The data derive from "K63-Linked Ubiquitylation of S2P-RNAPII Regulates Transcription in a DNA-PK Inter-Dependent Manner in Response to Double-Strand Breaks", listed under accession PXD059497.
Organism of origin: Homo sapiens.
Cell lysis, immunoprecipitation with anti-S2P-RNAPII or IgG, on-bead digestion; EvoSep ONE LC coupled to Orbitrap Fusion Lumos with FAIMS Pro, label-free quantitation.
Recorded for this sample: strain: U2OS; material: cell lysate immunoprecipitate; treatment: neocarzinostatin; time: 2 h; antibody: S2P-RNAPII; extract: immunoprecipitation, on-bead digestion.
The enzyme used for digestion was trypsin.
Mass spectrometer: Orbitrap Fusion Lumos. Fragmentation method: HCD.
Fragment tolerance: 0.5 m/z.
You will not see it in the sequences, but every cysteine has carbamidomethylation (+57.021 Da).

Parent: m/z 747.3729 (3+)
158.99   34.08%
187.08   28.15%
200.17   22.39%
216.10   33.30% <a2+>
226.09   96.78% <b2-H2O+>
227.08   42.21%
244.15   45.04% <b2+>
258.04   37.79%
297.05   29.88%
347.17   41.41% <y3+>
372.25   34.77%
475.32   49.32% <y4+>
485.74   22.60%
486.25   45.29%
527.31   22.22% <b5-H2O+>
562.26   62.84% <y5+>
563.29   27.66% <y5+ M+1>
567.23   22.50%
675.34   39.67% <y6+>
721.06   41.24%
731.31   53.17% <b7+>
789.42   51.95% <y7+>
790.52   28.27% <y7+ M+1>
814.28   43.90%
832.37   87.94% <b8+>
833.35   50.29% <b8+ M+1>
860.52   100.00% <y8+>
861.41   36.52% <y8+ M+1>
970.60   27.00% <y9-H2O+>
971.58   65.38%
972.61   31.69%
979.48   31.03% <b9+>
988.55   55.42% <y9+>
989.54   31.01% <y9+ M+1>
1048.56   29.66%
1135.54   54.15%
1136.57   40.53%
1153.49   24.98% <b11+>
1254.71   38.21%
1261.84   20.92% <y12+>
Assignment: KDTEAGETFSSVQANLSKAEK, 0.99
Modified residues: none
Molecular formula: C94H154N26O37
Theoretical neutral mass: 2239.0968 Da
Precursor error: +0.0 ppm
Share of listed intensity explained: 60%
Backbone bonds with an ion: 12 of 20
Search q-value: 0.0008
From protein: Replication factor C subunit 1 (RFC1, P35251)
Order not shown by the fragments: K1-D2, T3-E7, A19-K21